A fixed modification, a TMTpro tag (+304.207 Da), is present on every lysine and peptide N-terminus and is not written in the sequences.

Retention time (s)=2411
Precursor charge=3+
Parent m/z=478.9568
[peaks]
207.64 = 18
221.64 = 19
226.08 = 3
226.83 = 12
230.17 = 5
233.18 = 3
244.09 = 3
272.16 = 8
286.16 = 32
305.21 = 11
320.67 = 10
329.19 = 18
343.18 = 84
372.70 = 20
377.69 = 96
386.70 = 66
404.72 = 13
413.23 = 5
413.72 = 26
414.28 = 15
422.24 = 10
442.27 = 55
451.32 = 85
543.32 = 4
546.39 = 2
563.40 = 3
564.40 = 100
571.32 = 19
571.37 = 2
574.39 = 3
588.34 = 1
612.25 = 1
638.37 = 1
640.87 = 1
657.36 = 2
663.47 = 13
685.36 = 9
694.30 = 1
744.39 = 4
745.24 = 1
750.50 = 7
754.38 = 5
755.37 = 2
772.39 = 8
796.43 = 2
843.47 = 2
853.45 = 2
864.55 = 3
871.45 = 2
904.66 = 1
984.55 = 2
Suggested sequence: HENSVLK (confidence 0.99)
Mods: only the fixed ones
Formula: C51[13C]14H109N13[15N]4O18
Error: -0.1 ppm
Matched intensity: 79%
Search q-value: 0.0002
Order not shown by the fragments: none
What each peak is: [(221.64, "b1(2+)"), (226.08, "internal EN-18"), (244.09, "internal EN"), (286.16, "b2(2+)"), (305.21, "intact tag"), (343.18, "b3(2+)"), (377.69, "b4-18(2+)"), (386.70, "b4(2+)"), (414.28, "a1"), (442.27, "b1"), (451.32, "y1"), (543.32, "a2"), (546.39, "y2-18"), (564.40, "y2"), (571.32, "b2"), (657.36, "a3"), (663.47, "y3"), (685.36, "b3"), (744.39, "a4"), (750.50, "y4"), (754.38, "b4-18"), (772.39, "b4"), (843.47, "a5"), (853.45, "b5-18"), (864.55, "y5"), (871.45, "b5"), (984.55, "b6")]

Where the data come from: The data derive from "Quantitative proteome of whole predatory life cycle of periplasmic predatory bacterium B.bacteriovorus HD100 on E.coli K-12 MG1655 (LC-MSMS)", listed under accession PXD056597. The sample was sourced from Bdellovibrio bacteriovorus HD100. The protease here was trypsin. The mass spectrometer was Orbitrap Fusion Lumos.